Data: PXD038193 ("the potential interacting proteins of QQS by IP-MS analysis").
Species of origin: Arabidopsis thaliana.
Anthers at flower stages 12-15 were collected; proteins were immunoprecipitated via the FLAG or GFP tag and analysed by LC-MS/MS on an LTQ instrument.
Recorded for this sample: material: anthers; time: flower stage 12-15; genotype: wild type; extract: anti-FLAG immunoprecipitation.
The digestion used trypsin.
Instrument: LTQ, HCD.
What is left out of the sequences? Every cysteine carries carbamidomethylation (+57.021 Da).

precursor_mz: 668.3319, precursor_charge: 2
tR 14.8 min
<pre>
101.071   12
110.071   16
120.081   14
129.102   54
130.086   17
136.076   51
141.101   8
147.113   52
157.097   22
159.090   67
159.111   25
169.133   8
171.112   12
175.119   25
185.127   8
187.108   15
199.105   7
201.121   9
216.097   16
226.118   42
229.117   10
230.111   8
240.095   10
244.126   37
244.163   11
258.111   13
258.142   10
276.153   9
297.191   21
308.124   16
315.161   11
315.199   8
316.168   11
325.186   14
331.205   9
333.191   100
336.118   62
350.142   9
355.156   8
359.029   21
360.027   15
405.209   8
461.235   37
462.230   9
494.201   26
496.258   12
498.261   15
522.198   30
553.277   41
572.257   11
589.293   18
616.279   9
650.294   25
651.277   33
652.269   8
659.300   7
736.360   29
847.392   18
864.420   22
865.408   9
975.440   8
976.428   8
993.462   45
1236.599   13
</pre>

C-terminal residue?
Lysine, symbol K.

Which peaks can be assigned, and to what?
y1 (147.113); y2 (276.153); y4 (461.235); y5 (589.293); y6 (736.360); y7 (864.420); y8 (993.462); b2 (157.097); b3 (244.126); y1-NH3 (130.086); y2-H2O (258.142); y7-NH3 (847.392); y8-NH3 (976.428); b3-H2O (226.118); b4-H2O (325.186); a2 (129.102); immonium Q (101.071); immonium F (120.081)

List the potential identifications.
VGSVEQFQGQEK - almost certain

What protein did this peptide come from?
Probable RNA helicase SDE3 (SDE3, Q8GYD9), residues 736 to 747 (other genes whose proteins hold it: 2).

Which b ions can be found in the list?
b2 and b3.